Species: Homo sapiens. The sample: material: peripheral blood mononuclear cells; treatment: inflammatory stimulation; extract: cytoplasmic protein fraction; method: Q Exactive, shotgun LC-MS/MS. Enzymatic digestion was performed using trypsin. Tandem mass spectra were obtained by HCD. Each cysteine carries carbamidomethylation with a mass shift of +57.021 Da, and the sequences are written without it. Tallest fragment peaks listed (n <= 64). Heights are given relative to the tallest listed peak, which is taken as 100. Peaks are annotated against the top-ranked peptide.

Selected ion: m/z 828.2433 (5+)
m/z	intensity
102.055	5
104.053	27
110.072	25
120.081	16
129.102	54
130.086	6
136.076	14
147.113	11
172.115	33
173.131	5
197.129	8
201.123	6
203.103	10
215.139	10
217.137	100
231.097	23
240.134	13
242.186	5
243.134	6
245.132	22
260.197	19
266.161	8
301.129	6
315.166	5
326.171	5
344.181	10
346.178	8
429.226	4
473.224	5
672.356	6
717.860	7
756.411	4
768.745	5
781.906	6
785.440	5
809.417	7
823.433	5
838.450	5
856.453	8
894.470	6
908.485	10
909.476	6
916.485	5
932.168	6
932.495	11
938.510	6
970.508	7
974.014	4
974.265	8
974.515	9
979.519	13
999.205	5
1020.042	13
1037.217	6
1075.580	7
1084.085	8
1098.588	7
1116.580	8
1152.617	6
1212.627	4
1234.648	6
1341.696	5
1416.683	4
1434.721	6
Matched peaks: E immonium (102.06), M immonium (104.05), H immonium (110.07), F immonium (120.08), y1-H2O (129.10), y1-NH3 (130.09), Y immonium (136.08), y1 (147.11), int. LT-H2O (197.13), int. SI (201.12), int. TE-CO (203.10), int. LT (215.14), a2 (217.14), int. TE (231.10), y2-H2O (242.19), int. EL (243.13), b2 (245.13), y2 (260.20), int. HK (266.16), int. YH (301.13), y5-NH3++ (315.17), int. LTE-H2O (326.17), int. LTE (344.18), b3 (346.18), int. YHK (429.23), y4-NH3 (473.22), y12++ (717.86), y19+++ (768.75), y13++ (781.91), y6 (809.42), y14++ (838.45), y22+++ (894.47), y7 (908.49), b8 (916.49), y23+++ (932.17), y23+++ isotope (932.50), y16++ (938.51), y8 (979.52), y17++ (1020.04), y18-NH3++ (1075.58), y18++ (1084.09), y9 (1116.58), y19++ (1152.62), b11-H2O (1212.63), y12 (1434.72)
Match: MLTELEKALNSIIDVYHKYSLIKGNFHAVYRDDLK (confident, 99%)
Chemical formula: C189H298N48O54S
Calculated monoisotopic mass: 4136.1769 Da
Precursor mass error: +0.8 ppm
Share of listed intensity explained: 79%
Backbone bonds with an ion: 18 of 34
Protein's organism: Homo sapiens
Precursor neutral mass: 4136.180 Da
Order not shown by the fragments: M1-L2, E4-A8, L9-I12, D14-Y16, S20-L21, G24-F26, Y30-D33